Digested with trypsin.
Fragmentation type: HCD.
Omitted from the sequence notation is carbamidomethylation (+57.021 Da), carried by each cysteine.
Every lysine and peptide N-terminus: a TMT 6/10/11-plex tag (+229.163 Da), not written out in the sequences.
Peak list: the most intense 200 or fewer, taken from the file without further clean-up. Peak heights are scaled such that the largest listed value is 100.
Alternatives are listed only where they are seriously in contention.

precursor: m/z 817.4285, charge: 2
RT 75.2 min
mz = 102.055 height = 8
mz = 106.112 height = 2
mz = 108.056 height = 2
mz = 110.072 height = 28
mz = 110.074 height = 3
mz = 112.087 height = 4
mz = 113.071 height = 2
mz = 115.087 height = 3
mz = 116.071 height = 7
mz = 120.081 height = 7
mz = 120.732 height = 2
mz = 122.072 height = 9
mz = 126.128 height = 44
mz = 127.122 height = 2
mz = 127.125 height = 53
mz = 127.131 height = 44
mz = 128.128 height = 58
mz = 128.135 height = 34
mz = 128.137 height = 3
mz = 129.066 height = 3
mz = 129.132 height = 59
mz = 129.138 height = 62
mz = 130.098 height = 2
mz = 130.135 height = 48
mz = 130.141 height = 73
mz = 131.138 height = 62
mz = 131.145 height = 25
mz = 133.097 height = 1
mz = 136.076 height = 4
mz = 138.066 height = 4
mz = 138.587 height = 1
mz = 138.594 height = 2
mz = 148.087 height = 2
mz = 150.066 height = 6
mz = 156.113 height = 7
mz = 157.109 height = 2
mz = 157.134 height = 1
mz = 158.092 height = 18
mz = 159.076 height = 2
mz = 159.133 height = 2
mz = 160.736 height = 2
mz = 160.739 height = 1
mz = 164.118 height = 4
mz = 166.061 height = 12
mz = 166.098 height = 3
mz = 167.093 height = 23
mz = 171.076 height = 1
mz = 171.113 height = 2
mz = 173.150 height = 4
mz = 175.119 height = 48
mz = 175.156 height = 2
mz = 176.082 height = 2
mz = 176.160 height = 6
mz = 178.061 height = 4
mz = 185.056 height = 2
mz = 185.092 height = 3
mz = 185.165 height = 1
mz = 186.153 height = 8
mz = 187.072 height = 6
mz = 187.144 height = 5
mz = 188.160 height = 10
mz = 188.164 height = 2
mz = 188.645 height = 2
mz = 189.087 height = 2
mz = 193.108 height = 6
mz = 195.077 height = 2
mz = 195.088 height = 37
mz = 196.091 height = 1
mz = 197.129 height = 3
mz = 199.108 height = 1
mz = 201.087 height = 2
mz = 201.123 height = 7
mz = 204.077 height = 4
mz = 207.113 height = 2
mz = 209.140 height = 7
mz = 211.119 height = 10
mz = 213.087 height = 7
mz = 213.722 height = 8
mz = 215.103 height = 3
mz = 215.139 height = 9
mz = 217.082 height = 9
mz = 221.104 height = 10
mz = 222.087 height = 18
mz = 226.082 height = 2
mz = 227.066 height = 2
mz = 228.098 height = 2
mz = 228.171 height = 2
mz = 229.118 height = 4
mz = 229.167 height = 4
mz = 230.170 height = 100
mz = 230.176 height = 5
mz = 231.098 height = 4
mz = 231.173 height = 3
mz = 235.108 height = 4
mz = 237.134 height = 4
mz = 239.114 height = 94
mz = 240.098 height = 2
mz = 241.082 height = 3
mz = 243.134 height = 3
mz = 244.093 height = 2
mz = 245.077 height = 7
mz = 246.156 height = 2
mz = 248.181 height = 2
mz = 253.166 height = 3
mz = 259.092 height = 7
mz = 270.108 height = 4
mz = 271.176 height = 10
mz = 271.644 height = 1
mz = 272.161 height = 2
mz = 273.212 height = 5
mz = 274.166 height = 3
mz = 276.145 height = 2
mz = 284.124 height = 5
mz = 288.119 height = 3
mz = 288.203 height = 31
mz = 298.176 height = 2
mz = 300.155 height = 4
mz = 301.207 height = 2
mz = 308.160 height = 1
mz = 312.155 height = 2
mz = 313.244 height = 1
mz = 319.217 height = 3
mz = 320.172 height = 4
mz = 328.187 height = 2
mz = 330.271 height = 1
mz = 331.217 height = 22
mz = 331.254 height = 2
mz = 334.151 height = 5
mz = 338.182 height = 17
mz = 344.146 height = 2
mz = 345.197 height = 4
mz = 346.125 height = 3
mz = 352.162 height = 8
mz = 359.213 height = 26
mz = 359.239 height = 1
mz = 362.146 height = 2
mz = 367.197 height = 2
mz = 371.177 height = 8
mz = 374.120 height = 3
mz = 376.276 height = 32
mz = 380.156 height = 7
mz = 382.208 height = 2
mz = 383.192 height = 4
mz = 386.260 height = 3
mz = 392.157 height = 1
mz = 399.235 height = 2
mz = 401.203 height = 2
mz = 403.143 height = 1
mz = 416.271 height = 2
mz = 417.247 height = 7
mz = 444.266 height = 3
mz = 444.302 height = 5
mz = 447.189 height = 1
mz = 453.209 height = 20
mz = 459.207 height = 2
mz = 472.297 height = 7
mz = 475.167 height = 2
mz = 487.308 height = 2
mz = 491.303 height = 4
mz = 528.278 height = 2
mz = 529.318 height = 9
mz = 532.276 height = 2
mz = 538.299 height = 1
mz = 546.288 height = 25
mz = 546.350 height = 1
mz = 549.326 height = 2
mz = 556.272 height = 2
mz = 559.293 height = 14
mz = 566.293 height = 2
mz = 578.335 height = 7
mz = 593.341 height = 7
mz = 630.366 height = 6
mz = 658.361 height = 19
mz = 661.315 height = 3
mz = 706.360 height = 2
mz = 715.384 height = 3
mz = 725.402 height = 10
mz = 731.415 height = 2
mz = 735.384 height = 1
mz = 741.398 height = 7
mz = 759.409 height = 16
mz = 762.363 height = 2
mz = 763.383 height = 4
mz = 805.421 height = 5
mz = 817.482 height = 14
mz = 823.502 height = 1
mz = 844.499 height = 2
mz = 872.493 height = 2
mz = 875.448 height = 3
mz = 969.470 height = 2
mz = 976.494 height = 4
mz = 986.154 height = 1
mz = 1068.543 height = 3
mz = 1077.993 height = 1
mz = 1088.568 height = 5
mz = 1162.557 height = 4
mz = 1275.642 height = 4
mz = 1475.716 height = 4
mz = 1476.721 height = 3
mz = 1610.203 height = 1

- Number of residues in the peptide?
  Length: 12 residues.

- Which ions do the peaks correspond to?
  102.055 imm. E, 112.087 imm. R-NH3, 126.128 reporter, 127.122 reporter, 127.125 reporter, 127.131 reporter, 128.128 reporter, 128.135 reporter, 128.137 reporter, 129.132 reporter, 129.138 reporter, 130.135 reporter, 130.141 reporter, 131.138 reporter, 131.145 reporter, 157.109 y(1)-H2O, 158.092 y(1)-NH3, 175.119 y(1), 230.170 intact tag, 231.173 intact tag isotope, 270.108 internal GET-H2O, 271.176 y(2)-NH3, 288.119 internal GET, 288.203 y(2), 300.155 internal LGE, 331.217 a(1), 346.125 internal TDE, 359.213 b(1), 374.120 internal DEE, 399.235 y(3)-H2O, 401.203 internal LGET, 417.247 y(3), 444.302 a(2), 459.207 internal LTDE, 472.297 b(2), 475.167 internal TDEE, 528.278 y(4)-H2O, 529.318 b(3), 546.288 y(4), 630.366 a(4), 658.361 b(4), 661.315 y(5), 731.415 a(5), 741.398 b(5)-H2O, 759.409 b(5), 762.363 y(6), 844.499 a(6), 872.493 b(6), 875.448 y(7), 976.494 y(8), 1088.568 b(8), 1162.557 y(10), 1275.642 y(11)

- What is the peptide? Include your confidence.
  ELGETLTDEELR
ID confidence: very strong, 99%
Lower-ranked matches: none in contention

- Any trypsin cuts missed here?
  It has none.

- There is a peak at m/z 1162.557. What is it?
  At m/z 1162.557 the ion is y(10), which denotes the last 10 residues (GETLTDEELR), charge 1+.

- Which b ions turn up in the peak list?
  b1, b2, b3, b4, b5, b6 and b8.